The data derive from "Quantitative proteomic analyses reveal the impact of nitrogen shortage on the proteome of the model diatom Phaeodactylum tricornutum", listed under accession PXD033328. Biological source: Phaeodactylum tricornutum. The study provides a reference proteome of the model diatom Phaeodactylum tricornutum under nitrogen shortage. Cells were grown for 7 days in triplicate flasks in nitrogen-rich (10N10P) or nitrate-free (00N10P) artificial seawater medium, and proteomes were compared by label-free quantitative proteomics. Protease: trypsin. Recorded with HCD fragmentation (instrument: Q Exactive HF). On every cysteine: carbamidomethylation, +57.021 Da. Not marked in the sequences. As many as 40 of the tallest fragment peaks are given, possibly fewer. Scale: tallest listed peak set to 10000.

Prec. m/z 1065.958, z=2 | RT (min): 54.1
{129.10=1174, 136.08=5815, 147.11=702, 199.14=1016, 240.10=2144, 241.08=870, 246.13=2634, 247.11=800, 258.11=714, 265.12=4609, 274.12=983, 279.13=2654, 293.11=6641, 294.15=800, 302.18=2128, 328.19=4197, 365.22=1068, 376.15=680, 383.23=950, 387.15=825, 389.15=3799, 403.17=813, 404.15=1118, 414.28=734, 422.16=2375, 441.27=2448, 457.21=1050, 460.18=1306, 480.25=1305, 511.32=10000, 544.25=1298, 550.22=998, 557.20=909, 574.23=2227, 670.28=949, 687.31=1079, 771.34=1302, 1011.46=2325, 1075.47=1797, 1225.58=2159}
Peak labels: 147.11 -> y1; 294.15 -> y2; 457.21 -> y3; 544.25 -> y4; 1075.47 -> y9; 293.11 -> b2; 422.16 -> b3; 550.22 -> b4; 129.10 -> y1-H2O; 480.25 -> y4-CH4SO; 1011.46 -> y9-CH4SO; 404.15 -> b3-H2O; 265.12 -> a2; 387.15 -> EEQ internal; 136.08 -> Y immonium
Best candidate: YEEQYETITDDSLSYM(ox)K
Chance of being right: 99%
Formula: C92H135N19O37S
Bond coverage: 8 of 16
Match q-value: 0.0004
Protein: 6-phosphofructo-2-kinase domain-containing protein (PHATRDRAFT_8706, B7FQZ7)
Location: 176-192
Species: Phaeodactylum tricornutum
Order taken from the database: Y1-E2, Y5-I8, T9-L13